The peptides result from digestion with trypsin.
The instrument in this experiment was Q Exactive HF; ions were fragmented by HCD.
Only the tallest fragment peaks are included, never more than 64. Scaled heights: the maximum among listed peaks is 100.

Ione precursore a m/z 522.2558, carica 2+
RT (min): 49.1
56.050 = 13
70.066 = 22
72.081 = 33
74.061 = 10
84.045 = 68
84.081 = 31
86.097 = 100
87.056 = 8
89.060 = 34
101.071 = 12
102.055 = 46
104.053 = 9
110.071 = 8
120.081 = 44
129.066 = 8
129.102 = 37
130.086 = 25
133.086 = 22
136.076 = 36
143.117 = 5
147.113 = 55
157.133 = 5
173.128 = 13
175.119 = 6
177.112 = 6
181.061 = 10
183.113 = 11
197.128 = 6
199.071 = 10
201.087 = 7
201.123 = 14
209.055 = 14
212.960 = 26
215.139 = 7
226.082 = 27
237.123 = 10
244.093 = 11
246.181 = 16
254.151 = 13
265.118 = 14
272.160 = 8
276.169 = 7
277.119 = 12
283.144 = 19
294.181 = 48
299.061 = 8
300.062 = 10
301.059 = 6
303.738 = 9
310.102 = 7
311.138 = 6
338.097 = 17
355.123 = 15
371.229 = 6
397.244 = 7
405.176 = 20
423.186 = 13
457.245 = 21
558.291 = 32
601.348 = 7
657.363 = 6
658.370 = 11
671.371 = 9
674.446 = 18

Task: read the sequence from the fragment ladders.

The neutral mass is 1042.497 Da for the 2+ precursor at m/z 522.2558.

y ions: C-terminus first, starting mass water plus a proton (19.018):
y1 147.113: +128.095 = K
y2 294.181: +147.068 = F
y3 457.245: +163.064 = Y
y4 558.291: +101.046 = T
y5 671.371: +113.080 = L/I
From the end of the y ladder to the whole peptide (MH+): 372.13 = residues left unassigned

Putting the steps together: [gap 372.13]LTYFK. This is not a full sequence. Mass does not tell L from I, so L stands for either.

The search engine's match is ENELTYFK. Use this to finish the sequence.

ENE accounts for the 372.13 gap (calc. 372.128).
Total: 1042.497 Da calculated, 1042.497 Da from the precursor.

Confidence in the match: secure
Matched peaks: L/I immonium 86.097 | E-18 immonium 84.045 | y1 147.113 | y2 294.181 | a1 102.055 | F immonium 120.081 | y1-18 129.102 | Y immonium 136.076 | y4 558.291 | K-17 immonium 84.081 | b2-18 226.082 | y1-17 130.086 | y3 457.245 | internal YF-28 283.144 | b3-18 355.123 | internal TY 265.118 | b2 244.093 | internal TY-28 237.123 | T immonium 74.061 | y5 671.371 | N immonium 87.056 | y2-18 276.169 | internal LT 215.139 | internal LT-18 197.128 | internal YF 311.138